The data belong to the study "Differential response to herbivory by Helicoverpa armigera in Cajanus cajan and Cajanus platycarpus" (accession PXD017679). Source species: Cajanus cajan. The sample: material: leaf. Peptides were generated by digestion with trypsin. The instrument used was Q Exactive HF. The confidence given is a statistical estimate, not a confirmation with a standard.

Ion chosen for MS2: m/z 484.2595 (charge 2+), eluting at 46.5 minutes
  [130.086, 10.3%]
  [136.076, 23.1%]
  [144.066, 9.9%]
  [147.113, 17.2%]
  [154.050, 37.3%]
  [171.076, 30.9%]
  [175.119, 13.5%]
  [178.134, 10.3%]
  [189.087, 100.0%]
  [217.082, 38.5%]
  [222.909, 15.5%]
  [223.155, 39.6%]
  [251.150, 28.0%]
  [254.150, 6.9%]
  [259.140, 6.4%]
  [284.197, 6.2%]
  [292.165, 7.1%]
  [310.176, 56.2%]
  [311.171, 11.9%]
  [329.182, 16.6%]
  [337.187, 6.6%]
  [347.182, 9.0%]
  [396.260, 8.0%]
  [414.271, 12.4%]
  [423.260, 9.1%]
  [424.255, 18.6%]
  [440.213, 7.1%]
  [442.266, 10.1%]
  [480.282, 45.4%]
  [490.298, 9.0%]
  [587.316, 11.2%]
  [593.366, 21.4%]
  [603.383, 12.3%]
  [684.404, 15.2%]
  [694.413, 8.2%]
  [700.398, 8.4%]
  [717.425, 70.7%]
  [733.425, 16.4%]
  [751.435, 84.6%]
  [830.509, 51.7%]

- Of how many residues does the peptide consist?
  A total of 9 residues.

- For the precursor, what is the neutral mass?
  Result 966.504 Da; calc: (m/z − 1.00728) × 2.

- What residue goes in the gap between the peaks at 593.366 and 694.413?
  Between the peaks lies a gap of 101.047, matching threonine (T), for which the residue mass is 101.048.

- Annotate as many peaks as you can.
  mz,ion
130.086,y1-NH3
136.076,imm Y
147.113,y1
189.087,a2
217.082,b2
284.197,int(LGL)
292.165,y2-H2O
310.176,y2
329.182,int(GTLG)
423.260,y3
480.282,y4
593.366,y5
694.413,y6
733.425,y7-H2O
751.435,y7

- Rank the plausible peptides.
  SEGTLGLYK
Confidence in the match: 99%
Likely co-fragmented peptide: HLNITLTR/2 at m/z 484.29, with y1 175.119, b2 251.150, y4 490.298, y5 603.383, y6 717.425, y7 830.509